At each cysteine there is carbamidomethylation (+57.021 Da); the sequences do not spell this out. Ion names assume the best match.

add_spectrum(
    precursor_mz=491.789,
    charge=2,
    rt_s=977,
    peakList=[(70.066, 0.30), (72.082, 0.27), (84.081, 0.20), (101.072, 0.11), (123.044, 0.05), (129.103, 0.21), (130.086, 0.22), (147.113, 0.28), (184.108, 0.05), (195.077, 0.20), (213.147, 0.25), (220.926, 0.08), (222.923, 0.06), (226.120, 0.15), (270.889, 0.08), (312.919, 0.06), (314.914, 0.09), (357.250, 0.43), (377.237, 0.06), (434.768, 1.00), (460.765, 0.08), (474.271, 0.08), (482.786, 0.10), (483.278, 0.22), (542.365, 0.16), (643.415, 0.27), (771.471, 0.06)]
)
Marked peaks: [(147.113, "y1 +K"), (357.250, "y3 +PI"), (542.365, "y5 +GK"), (643.415, "y6 +T"), (771.471, "y7 +Q"), (434.768, "y8^2+ +P"), (129.103, "y1-18"), (130.086, "y1-17"), (377.237, "y7-18^2+"), (195.077, "b2-17"), (184.108, "a2"), (482.786, "precursor-18^2+"), (483.278, "precursor-17^2+"), (226.120, "internal PQ"), (70.066, "imm(P)"), (84.081, "imm(K-17)"), (101.072, "imm(Q)")]
Plausible peptides:
1. NPQTGKPIK | almost certain, 99%
Monoisotopic mass: 981.5607 Da
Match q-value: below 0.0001
Neutral mass: 981.563 Da
Order not fixed by the main ion series: G5-K6, P7-I8

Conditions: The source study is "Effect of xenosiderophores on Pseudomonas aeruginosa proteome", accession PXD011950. Organism(s): Pseudomonas aeruginosa PAO1. The sample: strain: PAO1; material: cell lysate; medium: iron-starvation medium. Enzymatic digestion was performed using trypsin. Instrument: Q Exactive.